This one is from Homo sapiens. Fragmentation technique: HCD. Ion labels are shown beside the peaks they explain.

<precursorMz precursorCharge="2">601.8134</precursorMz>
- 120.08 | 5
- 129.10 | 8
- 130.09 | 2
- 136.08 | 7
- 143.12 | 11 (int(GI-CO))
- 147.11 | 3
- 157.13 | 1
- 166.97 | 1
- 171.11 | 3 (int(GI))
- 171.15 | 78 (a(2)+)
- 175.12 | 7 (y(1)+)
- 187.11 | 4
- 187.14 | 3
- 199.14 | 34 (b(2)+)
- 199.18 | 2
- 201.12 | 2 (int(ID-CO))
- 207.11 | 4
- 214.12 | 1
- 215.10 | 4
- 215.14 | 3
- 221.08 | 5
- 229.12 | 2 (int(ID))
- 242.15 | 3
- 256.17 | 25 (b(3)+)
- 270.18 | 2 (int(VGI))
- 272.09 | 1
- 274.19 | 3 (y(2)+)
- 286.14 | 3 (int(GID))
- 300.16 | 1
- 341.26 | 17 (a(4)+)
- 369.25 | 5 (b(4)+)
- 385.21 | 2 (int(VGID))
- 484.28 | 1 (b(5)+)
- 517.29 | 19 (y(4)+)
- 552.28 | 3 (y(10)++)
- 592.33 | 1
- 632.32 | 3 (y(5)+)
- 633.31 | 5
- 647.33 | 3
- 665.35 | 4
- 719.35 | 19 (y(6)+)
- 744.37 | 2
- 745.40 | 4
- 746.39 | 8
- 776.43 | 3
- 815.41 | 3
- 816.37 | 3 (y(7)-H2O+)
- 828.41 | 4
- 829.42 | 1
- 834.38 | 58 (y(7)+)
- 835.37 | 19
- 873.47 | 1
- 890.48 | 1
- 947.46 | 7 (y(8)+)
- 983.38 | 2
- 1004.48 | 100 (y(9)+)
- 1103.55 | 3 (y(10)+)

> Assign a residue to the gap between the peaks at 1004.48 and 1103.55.
The observed gap, 99.07, agrees with the residue mass of valine (V), 99.07.

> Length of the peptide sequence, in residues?
Peptide length = 11 residues.

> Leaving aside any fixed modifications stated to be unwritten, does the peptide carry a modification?
No, there is none to report.

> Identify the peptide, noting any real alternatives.
VVGIDSDGWVR
Assignment confidence: 99%

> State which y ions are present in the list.
y1, y2, y4, y5, y6, y7, y8, y9 and y10.

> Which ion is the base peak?
The identity of the m/z 1004.48 peak is y(9)+: the last 9 residues (GIDSDGWVR), charge 1+.

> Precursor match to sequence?
The theoretical m/z is 601.8118, which gives an error of +2.6 ppm.

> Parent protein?
DNA repair protein complementing XP-C cells (XPC, Q01831), residues 569 to 579.